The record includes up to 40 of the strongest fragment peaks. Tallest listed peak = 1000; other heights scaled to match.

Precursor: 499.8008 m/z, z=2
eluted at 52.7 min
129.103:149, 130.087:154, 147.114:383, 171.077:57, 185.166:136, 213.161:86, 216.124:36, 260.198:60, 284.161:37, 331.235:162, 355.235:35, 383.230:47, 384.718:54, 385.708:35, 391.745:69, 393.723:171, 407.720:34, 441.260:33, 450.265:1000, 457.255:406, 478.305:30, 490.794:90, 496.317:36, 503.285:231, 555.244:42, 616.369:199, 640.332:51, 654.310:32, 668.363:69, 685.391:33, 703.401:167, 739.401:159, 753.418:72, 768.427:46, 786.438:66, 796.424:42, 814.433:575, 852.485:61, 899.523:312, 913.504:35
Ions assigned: y1+ 147.114, y2+ 260.198, y3+ 331.235, y5+ 503.285, y6+ 616.369, y7+ 703.401, y8+ 786.438, y8++ 393.723, y9+ 899.523, y9++ 450.265, b2+ 213.161, b4+ 383.230, b5+ 496.317, b7+ 668.363, b8+ 739.401, b9+ 852.485, y1-H2O+ 129.103, y1-NH3+ 130.087, y7-H2O+ 685.391, y8-H2O+ 768.427, y8-H2O++ 384.718, y9-H2O++ 441.260, b5-H2O+ 478.305, a2+ 185.166, a4+ 355.235, p-H2O++ 490.794, internal T[-18.0106]S 171.077, internal LT[-18.0106]S 284.161
Plausible peptides: {"VLT[-18.0106]SLGDAIK": 0.90}
Formula: C45H79N11O14
Error: +6.3 ppm
Explained intensity: 74%
Cleavages seen: 8 of 9
Protein: Hemoglobin subunit gamma-2 (HBG2, P69892)
Location: 68-77
Order taken from the database: G6-D7

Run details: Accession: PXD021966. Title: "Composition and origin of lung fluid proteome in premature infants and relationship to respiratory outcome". Sample: Homo sapiens. Experimental condition: material: tracheal aspirate; clinical group: intubated premature infant with lung injury. The proteins were cleaved with trypsin. Acquired on Q Exactive with HCD.